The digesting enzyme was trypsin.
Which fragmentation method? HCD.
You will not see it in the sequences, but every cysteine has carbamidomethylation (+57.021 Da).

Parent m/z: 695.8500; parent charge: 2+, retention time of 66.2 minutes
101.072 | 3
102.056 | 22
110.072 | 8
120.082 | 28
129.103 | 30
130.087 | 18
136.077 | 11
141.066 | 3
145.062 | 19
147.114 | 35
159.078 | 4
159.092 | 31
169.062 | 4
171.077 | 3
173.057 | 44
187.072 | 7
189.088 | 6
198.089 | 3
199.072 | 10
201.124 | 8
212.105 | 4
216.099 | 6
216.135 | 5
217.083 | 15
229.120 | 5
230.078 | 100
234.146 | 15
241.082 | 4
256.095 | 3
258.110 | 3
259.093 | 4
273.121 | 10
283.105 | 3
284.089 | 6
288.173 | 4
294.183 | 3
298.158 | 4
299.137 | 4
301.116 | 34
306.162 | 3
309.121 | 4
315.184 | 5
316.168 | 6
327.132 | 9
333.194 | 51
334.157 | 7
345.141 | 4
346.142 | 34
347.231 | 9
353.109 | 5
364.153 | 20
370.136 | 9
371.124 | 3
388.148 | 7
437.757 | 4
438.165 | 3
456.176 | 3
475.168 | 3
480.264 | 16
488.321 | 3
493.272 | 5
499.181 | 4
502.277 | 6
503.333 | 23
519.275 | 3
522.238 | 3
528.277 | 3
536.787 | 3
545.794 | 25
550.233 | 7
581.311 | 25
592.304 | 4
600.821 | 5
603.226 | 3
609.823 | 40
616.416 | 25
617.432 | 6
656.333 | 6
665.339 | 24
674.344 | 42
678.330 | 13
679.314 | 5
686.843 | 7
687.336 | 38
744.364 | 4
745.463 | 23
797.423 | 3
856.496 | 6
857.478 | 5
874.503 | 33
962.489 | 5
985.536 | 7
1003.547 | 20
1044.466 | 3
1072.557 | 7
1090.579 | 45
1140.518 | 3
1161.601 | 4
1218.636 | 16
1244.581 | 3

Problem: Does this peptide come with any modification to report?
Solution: Yes, it carries carbamylation on the N-terminus.

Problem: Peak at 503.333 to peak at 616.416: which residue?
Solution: The residue matching the gap of 113.083 is leucine or isoleucine (L/I), residue mass 113.084.

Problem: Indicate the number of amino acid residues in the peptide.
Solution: A total of 12 residues.

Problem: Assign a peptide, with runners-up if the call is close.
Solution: [+43.0058]-EGASEEEIRLSK
Assignment confidence: 99%

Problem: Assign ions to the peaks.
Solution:
immonium E: 102.056
y1-H2O: 129.103
y1-NH3: 130.087
int(AS-H2O): 141.066
a1: 145.062
y1: 147.114
int(AS): 159.078
b1: 173.057
int(SE-CO): 189.088
int(GAS-H2O): 198.089
int(SE-H2O): 199.072
int(LS): 201.124
int(GAS): 216.099
y2-H2O: 216.135
int(SE): 217.083
b2: 230.078
y2: 234.146
int(EE-H2O): 241.082
int(EE): 259.093
a3: 273.121
b3-H2O: 283.105
b3: 301.116
int(GASE): 345.141
y3: 347.231
b4-H2O: 370.136
b4: 388.148
y7++: 437.757
int(SEEE): 475.168
y8-H2O++: 493.272
b5-H2O: 499.181
y8++: 502.277
y4: 503.333
int(EEIR): 528.277
y9-H2O++: 536.787
y9++: 545.794
y10++: 581.311
y11-H2O++: 600.821
y11++: 609.823
y5: 616.416
precursor-H2O++: 686.843
precursor-NH3++: 687.336
y6: 745.463
y7-H2O: 856.496
y7-NH3: 857.478
y7: 874.503
y8-H2O: 985.536
y8: 1003.547
b9: 1044.466
y9: 1090.579
b10-NH3: 1140.518
y11: 1218.636
b11: 1244.581